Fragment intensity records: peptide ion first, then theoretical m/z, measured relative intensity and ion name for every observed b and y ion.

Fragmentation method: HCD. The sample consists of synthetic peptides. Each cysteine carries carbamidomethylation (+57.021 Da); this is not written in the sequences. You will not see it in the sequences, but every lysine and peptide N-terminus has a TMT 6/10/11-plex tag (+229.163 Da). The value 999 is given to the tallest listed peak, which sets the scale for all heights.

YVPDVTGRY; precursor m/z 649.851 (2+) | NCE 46
182.081 50 y1
338.182 50 y2
393.234 999 b1
395.204 150 y3
492.302 639 b2
496.251 60 y4
589.355 10 b3
595.320 340 y5
704.382 639 b4
710.347 30 y6
803.450 40 b5
807.400 120 y7
904.498 10 b6
906.468 60 y8

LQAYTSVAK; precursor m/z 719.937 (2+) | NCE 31
343.254 999 b1
376.276 549 y1
447.313 629 y2
471.313 819 b2
542.350 619 b3
546.381 240 y3
633.413 450 y4
705.413 659 b4
734.461 799 y5
806.461 330 b5
893.493 270 b6
897.524 659 y6
968.561 609 y7
992.561 380 b7
1063.599 300 b8
1096.620 799 y8

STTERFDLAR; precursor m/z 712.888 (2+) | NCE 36
175.119 779 y1
246.156 60 y2
317.202 100 b1
359.240 999 y3
389.222 30 y6++
402.724 30 b5++
418.250 50 b2
474.267 30 y4
504.267 20 y8++
519.298 40 b3
533.772 350 b7++
554.791 40 y9++
590.314 60 b8++
621.336 130 y5
625.833 180 b9++
648.340 210 b4
777.437 70 y6
804.441 70 b5
951.510 40 b6
1007.527 30 y8
1066.537 739 b7
1179.621 100 b8
1250.658 300 b9

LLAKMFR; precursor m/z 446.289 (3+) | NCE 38
175.119 529 y1
322.187 60 y2
343.254 230 b1
405.747 20 y4++
441.265 80 y5++
442.820 999 b4++
453.228 50 y3
456.338 190 b2
497.807 290 y6++
508.341 480 b5++
527.375 90 b3
581.875 270 b6++
810.486 10 y4
881.523 30 y5
994.607 30 y6

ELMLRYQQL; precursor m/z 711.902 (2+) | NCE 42
132.102 70 y1
260.160 70 y2
359.213 639 b1
436.765 230 b5++
472.297 659 b2
518.297 40 b6++
582.326 130 b7++
603.337 999 b3
646.355 50 b8++
707.383 120 y5
716.421 400 b4
820.468 110 y6
951.508 290 y7
1035.586 60 b6
1064.592 220 y8

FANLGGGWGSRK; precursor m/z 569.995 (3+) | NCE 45
266.692 10 y2++
310.208 10 y3++
338.719 30 y4++
376.276 559 y1
377.239 519 b1
431.758 20 y5++
448.276 460 b2
460.269 30 y6++
488.780 20 y7++
517.291 100 y8++
532.377 20 y2
562.319 999 b3
573.833 70 y9++
619.409 10 y3
630.854 70 y10++
666.373 90 y11++
675.403 170 b4
732.424 160 b5
789.446 220 b6
846.467 300 b7
919.531 30 y6
976.553 80 y7
1032.546 20 b8
1033.574 300 y8
1089.568 40 b9
1146.658 80 y9
1176.600 110 b10
1260.701 50 y10
1331.738 50 y11

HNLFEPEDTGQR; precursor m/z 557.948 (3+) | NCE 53
175.119 250 y1
184.118 150 b1++
241.140 460 b2++
297.682 30 b3++
303.178 20 y2
360.199 70 y3
367.229 999 b1
461.247 370 y4
481.272 859 b2
576.274 80 y5
594.356 140 b3
705.316 60 y6
741.424 10 b4
802.369 60 y7